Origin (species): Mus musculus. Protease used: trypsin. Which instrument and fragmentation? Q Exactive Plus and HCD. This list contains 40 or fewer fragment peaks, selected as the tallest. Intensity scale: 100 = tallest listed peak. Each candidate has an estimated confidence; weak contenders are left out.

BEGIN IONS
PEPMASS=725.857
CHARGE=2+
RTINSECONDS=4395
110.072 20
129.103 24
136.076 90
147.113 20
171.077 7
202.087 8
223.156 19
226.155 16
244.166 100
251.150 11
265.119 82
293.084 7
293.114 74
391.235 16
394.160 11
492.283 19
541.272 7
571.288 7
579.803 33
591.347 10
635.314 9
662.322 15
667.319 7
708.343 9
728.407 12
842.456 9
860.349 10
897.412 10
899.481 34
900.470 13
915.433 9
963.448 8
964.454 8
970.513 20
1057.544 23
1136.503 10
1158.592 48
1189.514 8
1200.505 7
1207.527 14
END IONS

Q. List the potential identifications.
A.
  YETSAGNHVTFPK (prob. 99%)

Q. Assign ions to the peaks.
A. 147.113 (y1), 244.166 (y2), 391.235 (y3), 492.283 (y4), 591.347 (y5), 728.407 (y6), 842.456 (y7), 899.481 (y8), 970.513 (y9), 1057.544 (y10), 1158.592 (y11), 579.803 (y11(2+)), 293.114 (b2), 394.160 (b3), 860.349 (b8), 1207.527 (b11), 129.103 (y1-18), 226.155 (y2-18), 571.288 (y11-17(2+)), 635.314 (y12-18(2+)), 1189.514 (b11-18), 265.119 (a2), 110.072 (immonium H), 136.076 (immonium Y)

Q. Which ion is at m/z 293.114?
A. Ion b2 is the peak at m/z 293.114: the first 2 residues (YE), charge 1+.

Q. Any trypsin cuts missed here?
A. Count: 0.